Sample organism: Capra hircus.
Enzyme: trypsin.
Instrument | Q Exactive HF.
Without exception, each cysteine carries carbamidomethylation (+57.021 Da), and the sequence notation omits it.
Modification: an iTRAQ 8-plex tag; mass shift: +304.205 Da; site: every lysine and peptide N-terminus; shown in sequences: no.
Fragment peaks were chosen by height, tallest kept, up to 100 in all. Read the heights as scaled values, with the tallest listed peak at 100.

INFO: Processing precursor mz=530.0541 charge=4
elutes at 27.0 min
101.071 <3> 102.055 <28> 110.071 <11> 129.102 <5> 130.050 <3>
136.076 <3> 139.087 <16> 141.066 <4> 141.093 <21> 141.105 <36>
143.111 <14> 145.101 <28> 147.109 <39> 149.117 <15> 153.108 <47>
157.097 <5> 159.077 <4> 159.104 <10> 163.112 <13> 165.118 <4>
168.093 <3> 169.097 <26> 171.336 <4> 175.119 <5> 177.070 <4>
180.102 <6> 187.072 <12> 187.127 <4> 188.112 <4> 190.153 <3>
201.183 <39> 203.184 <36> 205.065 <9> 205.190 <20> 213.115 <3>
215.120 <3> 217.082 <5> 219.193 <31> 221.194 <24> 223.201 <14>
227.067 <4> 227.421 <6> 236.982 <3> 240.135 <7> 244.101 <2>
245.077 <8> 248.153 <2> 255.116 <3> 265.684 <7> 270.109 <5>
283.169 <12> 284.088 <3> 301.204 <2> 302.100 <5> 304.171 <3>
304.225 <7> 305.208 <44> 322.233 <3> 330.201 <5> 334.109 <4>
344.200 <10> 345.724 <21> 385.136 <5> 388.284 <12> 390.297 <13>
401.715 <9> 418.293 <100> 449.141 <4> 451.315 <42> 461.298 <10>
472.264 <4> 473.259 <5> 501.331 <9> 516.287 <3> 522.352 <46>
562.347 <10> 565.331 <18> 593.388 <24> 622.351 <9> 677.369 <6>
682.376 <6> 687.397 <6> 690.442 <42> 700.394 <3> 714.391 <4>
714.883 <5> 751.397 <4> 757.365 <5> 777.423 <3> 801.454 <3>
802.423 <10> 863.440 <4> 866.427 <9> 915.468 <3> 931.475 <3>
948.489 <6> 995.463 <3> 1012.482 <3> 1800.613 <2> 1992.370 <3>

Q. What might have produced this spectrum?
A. LM[Oxidation]GEDEKPAAK
ID confidence: 99%

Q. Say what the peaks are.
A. 451.32 y1, 522.35 y2, 593.39 y3, 690.44 y4, 345.72 y4 2+, 418.29 b1, 565.33 b2, 622.35 b3, 751.40 b4, 866.43 b5, 995.46 b6, 714.39 b7 2+, 501.33 b2-CH4SO, 687.40 b4-CH4SO, 802.42 b5-CH4SO, 390.30 a1, 240.14 int(PAA), 284.09 int(GED-H2O), 302.10 int(GED), 102.06 imm(E)

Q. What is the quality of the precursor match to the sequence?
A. -4.4 ppm, based on a calculated m/z of 530.0564.

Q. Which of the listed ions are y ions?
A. y1, y2, y3 and y4.

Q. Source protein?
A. Prefoldin subunit 2 (PFDN2, A0A452FKK3), residues 126 to 136.